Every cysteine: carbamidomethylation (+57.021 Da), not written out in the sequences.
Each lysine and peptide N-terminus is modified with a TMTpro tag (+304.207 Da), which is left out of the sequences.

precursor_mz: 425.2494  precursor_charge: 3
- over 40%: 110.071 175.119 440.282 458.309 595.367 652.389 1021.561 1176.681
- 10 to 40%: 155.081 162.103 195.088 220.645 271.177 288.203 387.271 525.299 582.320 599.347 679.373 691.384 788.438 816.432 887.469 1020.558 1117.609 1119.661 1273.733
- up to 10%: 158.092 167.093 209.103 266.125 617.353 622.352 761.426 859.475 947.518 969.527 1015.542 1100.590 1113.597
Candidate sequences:
1) PGYGHAVLR | very high
PTMs: only the fixed ones
Precursor mass error: +0.0 ppm
Intensity explained: 57%
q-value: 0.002
Cleavage: one end was not made by the enzyme
Marked peaks: 110.071 (H immonium) | 158.092 (y1-NH3+) | 167.093 (int. GH-CO) | 175.119 (y1+) | 195.088 (int. GH) | 209.103 (int. HA) | 266.125 (int. GHA) | 271.177 (y2-NH3+) | 288.203 (y2+) | 387.271 (y3+) | 458.309 (y4+) | 595.367 (y5+) | 622.352 (b3+) | 652.389 (y6+) | 679.373 (b4+) | 788.438 (a5+) | 816.432 (b5+) | 859.475 (a6+) | 887.469 (b6+) | 1273.733 (parent+)

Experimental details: The sample was sourced from Rattus norvegicus. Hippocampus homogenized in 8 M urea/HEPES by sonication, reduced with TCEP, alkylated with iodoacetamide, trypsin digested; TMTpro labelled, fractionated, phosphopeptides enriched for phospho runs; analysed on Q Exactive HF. Protease: trypsin. Spectra from Q Exactive HF.